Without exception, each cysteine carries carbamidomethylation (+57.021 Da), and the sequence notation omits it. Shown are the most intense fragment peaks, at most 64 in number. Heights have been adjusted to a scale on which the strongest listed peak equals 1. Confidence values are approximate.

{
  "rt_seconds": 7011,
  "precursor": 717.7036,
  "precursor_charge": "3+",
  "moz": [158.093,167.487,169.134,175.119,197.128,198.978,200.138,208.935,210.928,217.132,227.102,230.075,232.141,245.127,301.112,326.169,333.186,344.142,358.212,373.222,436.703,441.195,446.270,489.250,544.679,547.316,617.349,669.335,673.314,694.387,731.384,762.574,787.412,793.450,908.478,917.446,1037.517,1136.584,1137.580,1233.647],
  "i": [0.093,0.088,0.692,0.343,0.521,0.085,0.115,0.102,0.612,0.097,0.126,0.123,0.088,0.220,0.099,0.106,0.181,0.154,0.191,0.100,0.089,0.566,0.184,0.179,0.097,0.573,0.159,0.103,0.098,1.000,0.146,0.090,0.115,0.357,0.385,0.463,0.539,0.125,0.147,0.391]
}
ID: DIDKPFAMPVEDVFTITGR
Match probability: 0.90
Competing matches: none
Modifications: none | Molecular formula: C97H151N23O30S | Precursor error: +8.0 ppm | Matched intensity: 69% | Backbone bonds with an ion: 12 of 18 | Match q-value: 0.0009 | Measured neutral mass: 2150.089 Da | Residues whose order the peaks leave open: D1-D3, K4-M8
Annotation:
175.119  y1
232.141  y2
333.186  y3
446.270  y4
547.316  y5
694.387  y6
793.450  y7
908.478  y8
1037.517  y9
1136.584  y10
1233.647  y11
344.142  b3
158.093  y1-17
169.134  int(PV-28)
197.128  int(PV)
217.132  int(PF-28)
245.127  int(PF)
326.169  int(PVE)
373.222  int(KPF)
441.195  int(PVED)
1137.580  y10 M+1

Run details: Sample details: organism: human gut metagenome; material: feces. The enzyme used for digestion was trypsin. MS used: Q Exactive HF.